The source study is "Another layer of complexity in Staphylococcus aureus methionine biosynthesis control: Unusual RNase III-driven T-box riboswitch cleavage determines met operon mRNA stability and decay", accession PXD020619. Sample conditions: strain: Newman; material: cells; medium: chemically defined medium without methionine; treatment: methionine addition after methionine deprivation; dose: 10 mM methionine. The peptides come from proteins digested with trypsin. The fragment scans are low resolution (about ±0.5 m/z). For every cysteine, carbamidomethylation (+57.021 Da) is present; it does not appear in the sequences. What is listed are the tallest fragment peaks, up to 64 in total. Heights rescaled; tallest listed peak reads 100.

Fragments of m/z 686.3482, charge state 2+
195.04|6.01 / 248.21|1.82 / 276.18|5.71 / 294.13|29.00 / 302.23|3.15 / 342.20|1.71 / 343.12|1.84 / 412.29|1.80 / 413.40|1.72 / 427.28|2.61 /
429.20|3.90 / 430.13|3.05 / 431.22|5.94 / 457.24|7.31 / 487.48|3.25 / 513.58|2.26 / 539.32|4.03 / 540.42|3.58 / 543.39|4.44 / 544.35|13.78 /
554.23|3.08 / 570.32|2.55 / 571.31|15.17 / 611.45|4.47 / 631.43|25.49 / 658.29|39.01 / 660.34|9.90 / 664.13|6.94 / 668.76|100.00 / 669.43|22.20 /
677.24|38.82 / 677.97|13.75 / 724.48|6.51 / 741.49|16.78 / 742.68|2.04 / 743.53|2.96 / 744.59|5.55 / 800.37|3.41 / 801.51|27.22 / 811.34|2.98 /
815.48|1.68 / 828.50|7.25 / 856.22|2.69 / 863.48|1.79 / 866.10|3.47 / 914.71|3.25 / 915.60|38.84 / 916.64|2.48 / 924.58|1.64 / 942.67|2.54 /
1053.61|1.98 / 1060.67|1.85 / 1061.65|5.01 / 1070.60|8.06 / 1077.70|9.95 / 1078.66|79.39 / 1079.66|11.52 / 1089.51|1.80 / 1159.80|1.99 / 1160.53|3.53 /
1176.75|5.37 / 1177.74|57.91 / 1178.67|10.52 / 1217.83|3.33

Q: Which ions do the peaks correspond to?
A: 302.23 y2, 487.48 y4, 544.35 y5, 631.43 y6, 744.59 y7, 801.51 y8, 915.60 y9, 1078.66 y10, 1177.74 y11, 658.29 y12++, 195.04 b2, 294.13 b3, 457.24 b4, 571.31 b5, 741.49 b7, 828.50 b8, 942.67 b10, 1070.60 b11, 1060.67 y10-H2O, 1061.65 y10-NH3, 276.18 b3-H2O, 554.23 b5-NH3, 611.45 b6-NH3, 724.48 b7-NH3, 924.58 b10-H2O, 1053.61 b11-NH3, 543.39 a5, 677.24 precursor-H2O++, 742.68 b7 M+1, 916.64 y9 M+1, 1079.66 y10 M+1, 1178.67 y11 M+1

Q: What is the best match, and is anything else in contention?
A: GHVYNGISGGQFK[Label:13C(6)15N(2)], secure, 99%

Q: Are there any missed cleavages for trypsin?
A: There are none.

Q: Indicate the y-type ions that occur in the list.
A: y2, y4, y5, y6, y7, y8, y9, y10, y11 and y12.